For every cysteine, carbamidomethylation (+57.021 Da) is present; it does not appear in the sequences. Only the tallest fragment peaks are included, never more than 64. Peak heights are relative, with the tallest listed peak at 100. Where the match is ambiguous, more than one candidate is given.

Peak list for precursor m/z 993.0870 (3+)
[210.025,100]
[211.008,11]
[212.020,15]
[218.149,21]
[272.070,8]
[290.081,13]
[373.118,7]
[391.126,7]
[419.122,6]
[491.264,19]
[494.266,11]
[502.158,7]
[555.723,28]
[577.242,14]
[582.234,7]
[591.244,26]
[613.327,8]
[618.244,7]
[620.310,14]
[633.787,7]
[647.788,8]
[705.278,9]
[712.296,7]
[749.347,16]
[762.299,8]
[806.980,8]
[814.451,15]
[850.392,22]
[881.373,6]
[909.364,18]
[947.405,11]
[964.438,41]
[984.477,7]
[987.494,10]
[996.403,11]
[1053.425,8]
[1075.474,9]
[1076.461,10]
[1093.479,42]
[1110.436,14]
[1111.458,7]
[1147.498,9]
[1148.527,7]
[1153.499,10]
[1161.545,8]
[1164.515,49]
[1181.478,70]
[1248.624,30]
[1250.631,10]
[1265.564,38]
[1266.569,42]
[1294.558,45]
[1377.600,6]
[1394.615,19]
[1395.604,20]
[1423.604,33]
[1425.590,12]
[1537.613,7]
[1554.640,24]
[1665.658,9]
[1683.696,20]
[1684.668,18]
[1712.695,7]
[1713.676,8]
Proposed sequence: CDRWSGFSGGAIECETAENTEECIAK - 0.99
PTMs: only the fixed ones
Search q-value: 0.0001
Organism: Bos taurus
Measured neutral mass: 2976.239 Da
Residues whose order the peaks leave open: C1-W4, C23-I24, A25-K26
Fragment annotation: y2 at 218.149; internal-EC-H2O at 272.070; internal-EC at 290.081; internal-CET-H2O at 373.118; internal-CET at 391.126; internal-ECE at 419.122; y4 at 491.264; b10++ at 555.723; b11-H2O++ at 582.234; b11++ at 591.244; b4 at 618.244; y5 at 620.310; b12++ at 647.788; b5 at 705.278; b13++ at 712.296; y6 at 749.347; b6 at 762.299; y7 at 850.392; a7 at 881.373; b7 at 909.364; y8-NH3 at 947.405; y8 at 964.438; b8 at 996.403; b9 at 1053.425; y9-H2O at 1075.474; y9-NH3 at 1076.461; y9 at 1093.479; b10 at 1110.436; y10-NH3 at 1147.498; y10 at 1164.515; b11 at 1181.478; y11 at 1265.564; a12 at 1266.569; b12 at 1294.558; y12-NH3 at 1377.600; y12 at 1394.615; a13 at 1395.604; b13 at 1423.604; y13-NH3 at 1537.613; y13 at 1554.640; y14-H2O at 1665.658; y14 at 1683.696; b15 at 1712.695

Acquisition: Species listed for the study: Homo sapiens and Mus musculus. For digestion, trypsin was used. The experiment used Q Exactive as its mass spectrometer.